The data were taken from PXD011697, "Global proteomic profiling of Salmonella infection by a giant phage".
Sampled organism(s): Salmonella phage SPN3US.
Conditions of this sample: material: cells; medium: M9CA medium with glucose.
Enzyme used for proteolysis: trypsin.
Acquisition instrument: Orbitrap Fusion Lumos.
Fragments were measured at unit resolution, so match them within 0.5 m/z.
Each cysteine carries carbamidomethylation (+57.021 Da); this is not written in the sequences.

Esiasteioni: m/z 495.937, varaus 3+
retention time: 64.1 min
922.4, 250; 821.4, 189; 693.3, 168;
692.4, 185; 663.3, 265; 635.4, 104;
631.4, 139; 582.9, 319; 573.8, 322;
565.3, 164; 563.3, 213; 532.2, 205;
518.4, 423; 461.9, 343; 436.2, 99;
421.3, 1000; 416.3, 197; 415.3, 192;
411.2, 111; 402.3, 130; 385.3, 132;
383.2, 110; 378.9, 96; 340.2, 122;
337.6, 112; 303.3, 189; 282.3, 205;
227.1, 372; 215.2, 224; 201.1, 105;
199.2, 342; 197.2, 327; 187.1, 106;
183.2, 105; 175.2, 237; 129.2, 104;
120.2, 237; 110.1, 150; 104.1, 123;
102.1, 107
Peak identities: 175.2 = y1+ | 303.3 = y2+ | 416.3 = y3+ | 563.3 = y4+ | 282.3 = y4++ | 692.4 = y5+ | 821.4 = y6+ | 411.2 = y6++ | 922.4 = y7+ | 461.9 = y7++ | 518.4 = y8++ | 582.9 = y9++ | 631.4 = y10++ | 421.3 = y10+++ | 573.8 = y9-H2O++ | 197.2 = a2+ | 120.2 = imm(F)
Match: [Glu->pyro-Glu]-ELPELTEEFIKR [fair]
Observed mass: 1484.789 Da